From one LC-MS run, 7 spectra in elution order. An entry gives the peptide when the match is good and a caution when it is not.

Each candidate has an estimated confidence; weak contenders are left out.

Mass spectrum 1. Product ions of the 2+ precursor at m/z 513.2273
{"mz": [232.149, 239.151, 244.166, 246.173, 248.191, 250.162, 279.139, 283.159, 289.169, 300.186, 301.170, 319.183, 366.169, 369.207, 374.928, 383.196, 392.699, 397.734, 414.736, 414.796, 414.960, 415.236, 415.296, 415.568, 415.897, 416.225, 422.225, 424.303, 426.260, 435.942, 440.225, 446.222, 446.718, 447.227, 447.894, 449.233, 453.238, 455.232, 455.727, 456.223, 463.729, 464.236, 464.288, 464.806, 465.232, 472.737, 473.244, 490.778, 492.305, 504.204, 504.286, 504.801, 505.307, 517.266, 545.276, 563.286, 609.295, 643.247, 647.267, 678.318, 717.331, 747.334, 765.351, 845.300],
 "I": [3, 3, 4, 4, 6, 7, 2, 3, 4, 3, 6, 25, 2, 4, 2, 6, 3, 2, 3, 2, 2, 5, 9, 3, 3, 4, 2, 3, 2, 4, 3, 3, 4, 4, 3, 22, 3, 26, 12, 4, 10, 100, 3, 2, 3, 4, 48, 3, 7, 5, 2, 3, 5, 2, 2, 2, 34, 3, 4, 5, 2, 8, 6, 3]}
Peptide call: R(+6)SS(ph)PESDR(+6)
ID confidence: 90%
Other contenders: R(+6)S(ph)SPESDR(+6) (10%)
The peaks do not settle the modification site.
Chemical formula: C23[13C]12H61N14O19P
Organism: Homo sapiens
Explained peaks, taking the likeliest candidate:
precursor-H3PO4^2 464.236
y5 609.295
b3-H3PO4 319.183
b7-H3PO4 747.334
b2 250.162
y7-H3PO4 765.351
y3 383.196
y6-H3PO4 678.318
b4-H3PO4 416.225
b5 643.247
b7 845.300
b2-H2O 232.149
b5-H3PO4 545.276
y3-NH3 366.169
y2-NH3 279.139

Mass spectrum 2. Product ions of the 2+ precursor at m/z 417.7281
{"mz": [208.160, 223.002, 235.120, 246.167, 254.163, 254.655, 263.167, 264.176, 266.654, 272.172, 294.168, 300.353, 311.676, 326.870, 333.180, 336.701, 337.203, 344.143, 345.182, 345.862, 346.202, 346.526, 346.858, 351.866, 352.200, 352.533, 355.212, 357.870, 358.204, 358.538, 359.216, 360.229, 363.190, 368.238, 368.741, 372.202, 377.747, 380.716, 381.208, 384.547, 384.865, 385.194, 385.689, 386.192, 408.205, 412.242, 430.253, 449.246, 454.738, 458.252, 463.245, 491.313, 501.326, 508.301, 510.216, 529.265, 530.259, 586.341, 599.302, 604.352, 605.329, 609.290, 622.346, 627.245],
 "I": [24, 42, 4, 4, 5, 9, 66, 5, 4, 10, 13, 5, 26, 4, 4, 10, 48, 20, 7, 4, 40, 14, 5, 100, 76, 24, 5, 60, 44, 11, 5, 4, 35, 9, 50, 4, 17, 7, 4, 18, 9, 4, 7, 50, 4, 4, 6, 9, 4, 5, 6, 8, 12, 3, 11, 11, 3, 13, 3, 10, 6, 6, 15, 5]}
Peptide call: R(+6)T(ph)PSVGK(+4)
ID confidence: 60%
Other contenders: -
Explained peaks:
precursor-H3PO4^2 368.741
y2 208.160
b2 344.143
b6-H3PO4 586.341
b4-H2O 510.216
y5 491.313
b4-H3PO4 430.253
b5-H2O 609.290
b2-H3PO4 246.167

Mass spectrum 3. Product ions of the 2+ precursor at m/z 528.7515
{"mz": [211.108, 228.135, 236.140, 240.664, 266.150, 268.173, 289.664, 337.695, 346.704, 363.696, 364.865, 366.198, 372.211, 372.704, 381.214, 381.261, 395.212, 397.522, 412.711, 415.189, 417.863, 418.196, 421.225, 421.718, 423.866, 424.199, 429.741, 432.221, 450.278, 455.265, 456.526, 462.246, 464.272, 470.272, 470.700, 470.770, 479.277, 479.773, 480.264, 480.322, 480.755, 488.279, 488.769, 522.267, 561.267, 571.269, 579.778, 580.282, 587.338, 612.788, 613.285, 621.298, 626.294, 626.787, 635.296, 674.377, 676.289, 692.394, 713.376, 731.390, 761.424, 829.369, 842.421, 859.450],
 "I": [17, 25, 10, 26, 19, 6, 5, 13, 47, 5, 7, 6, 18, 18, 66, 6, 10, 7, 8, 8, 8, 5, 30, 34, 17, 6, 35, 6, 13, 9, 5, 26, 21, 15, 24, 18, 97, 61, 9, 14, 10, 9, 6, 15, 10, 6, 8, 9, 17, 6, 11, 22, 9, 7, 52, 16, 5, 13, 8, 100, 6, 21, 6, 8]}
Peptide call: VQGSHS(ph)LSR(+6)
ID confidence: 95%
Other contenders: -
Chemical formula: C33[13C]6H68N15O17P
Organism: Homo sapiens
Explained peaks:
y7-H3PO4 731.390
b2 228.135
y8-NH3^2 470.700
y7 829.369
b2-NH3 211.108
y5-H3PO4 587.338
y6-H3PO4 674.377
y4-H3PO4 450.278
y8-H3PO4 859.450
y7^2 415.189
y3 381.261
y2 268.173
y7-H3PO4^2 366.198

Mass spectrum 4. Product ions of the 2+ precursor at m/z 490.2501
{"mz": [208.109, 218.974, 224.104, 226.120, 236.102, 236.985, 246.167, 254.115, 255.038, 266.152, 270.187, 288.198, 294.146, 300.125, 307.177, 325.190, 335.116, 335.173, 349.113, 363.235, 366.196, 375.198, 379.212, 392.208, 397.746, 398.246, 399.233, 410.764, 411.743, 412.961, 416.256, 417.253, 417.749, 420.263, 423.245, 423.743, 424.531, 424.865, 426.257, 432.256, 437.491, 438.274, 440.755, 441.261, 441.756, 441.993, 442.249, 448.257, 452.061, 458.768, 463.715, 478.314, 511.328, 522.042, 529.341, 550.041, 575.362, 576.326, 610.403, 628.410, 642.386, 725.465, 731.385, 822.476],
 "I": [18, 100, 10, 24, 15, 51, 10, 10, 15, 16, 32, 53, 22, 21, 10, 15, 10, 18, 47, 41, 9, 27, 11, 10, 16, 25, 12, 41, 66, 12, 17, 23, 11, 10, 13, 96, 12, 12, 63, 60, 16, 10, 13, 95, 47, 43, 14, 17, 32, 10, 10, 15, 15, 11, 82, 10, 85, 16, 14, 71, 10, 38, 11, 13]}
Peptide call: SS(ph)PVLQHK(+4)
ID confidence: 98%
Other contenders: -
Chemical formula: C39H63[2H]4N12O15P
Organism: Homo sapiens
Explained peaks:
precursor-H3PO4^2 441.261
y4 529.341
y5 628.410
y2 288.198
y6^2 363.235
y6 725.465
y2-H2O 270.187
y3-H2O 398.246
y3 416.256
y7-H3PO4^2 397.746
b2 255.038
y4-H2O 511.328
y3-NH3 399.233
b7-H3PO4 731.385
LQH internal 379.212
PVLQ internal 438.274
b3-H3PO4 254.115
b7-H3PO4^2 366.196

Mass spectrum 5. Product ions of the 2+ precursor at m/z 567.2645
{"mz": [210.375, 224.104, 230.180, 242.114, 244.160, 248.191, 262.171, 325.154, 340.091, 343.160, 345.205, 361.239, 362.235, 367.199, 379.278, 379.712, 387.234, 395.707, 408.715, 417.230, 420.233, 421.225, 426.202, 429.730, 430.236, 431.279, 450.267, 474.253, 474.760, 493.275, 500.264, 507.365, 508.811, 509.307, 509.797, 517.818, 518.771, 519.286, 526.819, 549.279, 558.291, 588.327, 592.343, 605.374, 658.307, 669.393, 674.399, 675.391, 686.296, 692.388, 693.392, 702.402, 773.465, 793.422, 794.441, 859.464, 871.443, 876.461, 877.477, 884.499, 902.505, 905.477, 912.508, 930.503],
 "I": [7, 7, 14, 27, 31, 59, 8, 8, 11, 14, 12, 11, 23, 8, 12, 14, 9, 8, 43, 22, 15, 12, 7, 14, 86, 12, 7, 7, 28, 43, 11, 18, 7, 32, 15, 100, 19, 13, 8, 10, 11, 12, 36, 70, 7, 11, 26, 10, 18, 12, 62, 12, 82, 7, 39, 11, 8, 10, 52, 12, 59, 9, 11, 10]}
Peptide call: SAT(ph)TTVMNPK(+4)
ID confidence: 70%
Other contenders: S(ph)ATTTVMNPK(+4) (25%)
The peaks do not settle the modification site.
Organism: Homo sapiens
Explained peaks, taking the likeliest candidate:
y6 693.392
y2 248.191
y8-H3PO4 877.477
y4 493.275
y7 794.441
y5 592.343
y9-H3PO4^2 474.760
b3-H3PO4 242.114
y3 362.235
b4-H3PO4 343.160
y2-H2O 230.180
y3-NH3 345.205
b3 340.091

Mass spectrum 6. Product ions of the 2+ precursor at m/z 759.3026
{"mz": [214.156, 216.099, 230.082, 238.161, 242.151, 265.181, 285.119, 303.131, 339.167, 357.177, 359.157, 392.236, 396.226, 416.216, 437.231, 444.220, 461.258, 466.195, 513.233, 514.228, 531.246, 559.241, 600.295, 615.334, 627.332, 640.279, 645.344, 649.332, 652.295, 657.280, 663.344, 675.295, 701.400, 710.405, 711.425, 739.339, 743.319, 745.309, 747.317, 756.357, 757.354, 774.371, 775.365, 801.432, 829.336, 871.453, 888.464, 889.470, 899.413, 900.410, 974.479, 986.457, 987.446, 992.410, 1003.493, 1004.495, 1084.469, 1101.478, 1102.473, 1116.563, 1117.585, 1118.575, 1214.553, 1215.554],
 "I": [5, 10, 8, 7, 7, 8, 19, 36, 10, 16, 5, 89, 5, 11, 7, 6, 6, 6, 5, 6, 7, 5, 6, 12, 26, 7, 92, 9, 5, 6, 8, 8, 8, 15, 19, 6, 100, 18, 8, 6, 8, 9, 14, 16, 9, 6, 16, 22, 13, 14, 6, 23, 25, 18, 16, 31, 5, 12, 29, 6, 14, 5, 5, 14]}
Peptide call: LGEQYS(ph)C(cam)YGDGGK(+4)
ID confidence: 90%
Other contenders: -
Chemical formula: C60H85[2H]4N16O26PS
Organism: Homo sapiens
Explained peaks:
y9-H3PO4 992.410
y8-H3PO4 829.336
y3 265.181
y5 437.231
y6 600.295

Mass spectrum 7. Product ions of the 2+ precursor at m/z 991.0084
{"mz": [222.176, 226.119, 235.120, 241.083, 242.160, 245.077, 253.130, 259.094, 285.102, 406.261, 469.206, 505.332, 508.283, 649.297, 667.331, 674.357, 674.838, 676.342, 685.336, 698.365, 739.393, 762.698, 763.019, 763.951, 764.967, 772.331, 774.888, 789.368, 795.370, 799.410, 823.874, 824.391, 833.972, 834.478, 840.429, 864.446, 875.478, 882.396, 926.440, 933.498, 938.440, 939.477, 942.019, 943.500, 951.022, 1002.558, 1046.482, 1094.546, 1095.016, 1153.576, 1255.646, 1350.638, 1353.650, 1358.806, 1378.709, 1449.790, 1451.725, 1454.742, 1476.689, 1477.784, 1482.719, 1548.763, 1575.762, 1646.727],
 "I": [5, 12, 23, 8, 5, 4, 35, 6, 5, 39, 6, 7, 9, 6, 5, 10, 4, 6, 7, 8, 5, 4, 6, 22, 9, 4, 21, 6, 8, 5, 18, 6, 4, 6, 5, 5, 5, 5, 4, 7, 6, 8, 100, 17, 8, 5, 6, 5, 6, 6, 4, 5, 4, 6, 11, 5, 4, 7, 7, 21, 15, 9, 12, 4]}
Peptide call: SEAS(ph)PAPR(+6)PPASLEVPSAK(+4)
ID confidence: 65%
Other contenders: S(ph)EASPAPR(+6)PPASLEVPSAK(+4) (30%)
The peaks do not settle the modification site.
Organism: Homo sapiens
Explained peaks, taking the likeliest candidate:
precursor-H3PO4^2 942.019
y4 406.261
y15^2 763.951
b15-H3PO4 1477.784
b15 1575.762
b14-H3PO4 1378.709
y5 505.332
b14 1476.689
y8 834.478
y13 1358.806
b8 882.396
b15-H3PO4^2 739.393
y2 222.176
y17-H3PO4^2 833.972

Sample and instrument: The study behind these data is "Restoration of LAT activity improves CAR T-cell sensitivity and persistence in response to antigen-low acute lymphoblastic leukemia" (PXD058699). Source species: Homo sapiens. Digestion: trypsin. Instrument: Q Exactive HF-X (fragmentation by HCD).